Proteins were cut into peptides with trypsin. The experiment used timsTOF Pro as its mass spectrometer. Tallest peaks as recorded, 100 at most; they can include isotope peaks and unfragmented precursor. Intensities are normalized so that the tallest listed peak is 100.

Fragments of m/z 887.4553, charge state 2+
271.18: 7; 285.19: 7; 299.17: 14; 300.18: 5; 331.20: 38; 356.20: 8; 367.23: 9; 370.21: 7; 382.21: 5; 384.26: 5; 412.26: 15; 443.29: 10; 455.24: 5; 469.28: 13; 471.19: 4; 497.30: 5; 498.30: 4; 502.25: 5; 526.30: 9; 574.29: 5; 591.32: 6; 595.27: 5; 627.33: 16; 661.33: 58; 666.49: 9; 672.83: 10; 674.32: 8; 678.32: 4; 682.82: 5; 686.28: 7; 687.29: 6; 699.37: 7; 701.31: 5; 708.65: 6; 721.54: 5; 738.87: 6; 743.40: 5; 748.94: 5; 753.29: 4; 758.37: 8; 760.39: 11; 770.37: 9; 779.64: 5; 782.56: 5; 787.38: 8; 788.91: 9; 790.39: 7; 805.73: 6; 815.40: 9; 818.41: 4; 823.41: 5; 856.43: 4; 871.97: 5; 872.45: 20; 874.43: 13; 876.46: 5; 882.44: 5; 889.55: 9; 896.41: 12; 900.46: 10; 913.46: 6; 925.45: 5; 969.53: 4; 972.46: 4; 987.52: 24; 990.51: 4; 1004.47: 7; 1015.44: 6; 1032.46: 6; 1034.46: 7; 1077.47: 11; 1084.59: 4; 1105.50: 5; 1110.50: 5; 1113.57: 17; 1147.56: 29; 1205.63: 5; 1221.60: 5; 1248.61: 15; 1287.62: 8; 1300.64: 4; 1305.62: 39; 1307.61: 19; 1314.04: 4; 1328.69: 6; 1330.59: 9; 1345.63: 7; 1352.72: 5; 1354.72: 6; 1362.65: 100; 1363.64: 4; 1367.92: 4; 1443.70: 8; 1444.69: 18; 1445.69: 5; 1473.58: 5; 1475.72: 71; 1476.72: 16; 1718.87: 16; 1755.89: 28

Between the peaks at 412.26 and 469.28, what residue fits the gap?
It works out to 57.02, which fits glycine (G) (residue mass 57.02).

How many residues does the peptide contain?
Number of residues: 18.

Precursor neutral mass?
Subtract 1.00728 from the m/z and multiply the result by 2: 1772.896 Da.

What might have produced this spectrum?
1) GAAVLGGTC[Carbamidomethyl]LNVGC[Carbamidomethyl]IPSK | near certain, 99%

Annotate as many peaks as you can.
[(331.20, "y3"), (661.33, "y6"), (760.39, "y7"), (874.43, "y8"), (987.52, "y9"), (1147.56, "y10"), (574.29, "y10^2+"), (1248.61, "y11"), (1305.62, "y12"), (1362.65, "y13"), (1475.72, "y14"), (823.41, "y16^2+"), (299.17, "b4"), (412.26, "b5"), (469.28, "b6"), (526.30, "b7"), (787.38, "b9"), (900.46, "b10"), (1113.57, "b12"), (1443.70, "b15"), (856.43, "y8-H2O"), (969.53, "y9-H2O"), (1287.62, "y12-H2O"), (1345.63, "y13-NH3"), (672.83, "y13-H2O^2+"), (882.44, "b10-H2O"), (271.18, "a4"), (384.26, "a5"), (498.30, "a7"), (300.18, "b4 iso1"), (1476.72, "y14 iso1")]